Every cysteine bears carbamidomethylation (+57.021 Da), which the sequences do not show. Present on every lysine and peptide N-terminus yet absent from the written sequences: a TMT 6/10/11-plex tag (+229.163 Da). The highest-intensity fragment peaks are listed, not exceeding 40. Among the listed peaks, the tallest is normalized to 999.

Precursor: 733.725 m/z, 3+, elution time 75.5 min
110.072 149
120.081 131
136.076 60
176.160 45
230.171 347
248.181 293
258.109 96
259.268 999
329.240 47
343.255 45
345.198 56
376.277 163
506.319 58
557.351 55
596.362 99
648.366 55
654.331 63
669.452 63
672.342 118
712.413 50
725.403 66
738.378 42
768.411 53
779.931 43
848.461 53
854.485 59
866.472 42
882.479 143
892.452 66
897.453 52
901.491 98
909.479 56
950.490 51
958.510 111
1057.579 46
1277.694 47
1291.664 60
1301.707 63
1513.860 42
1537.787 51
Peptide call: DPETPIIM(ox)VGPGTGVAPFR, 90%
Chemical formula: C96[13C]4H160N23[15N]O29S
Calculated mass: 2198.1608 Da
Explained intensity: 28%
Ions assigned: 901.491 y9, 958.510 y10, 1057.579 y11, 345.198 b1, 672.342 b4, 882.479 b6, 654.331 b4-H2O, 854.485 a6, 120.081 immonium F, 230.171 whole tag

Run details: The sample material stems from Bacillus subtilis PY79. Recorded for this sample: strain: PY79; material: mature spores; extract: high pH reversed-phase peptide fraction; fraction: 4. Protease: trypsin. MS used: Orbitrap Fusion.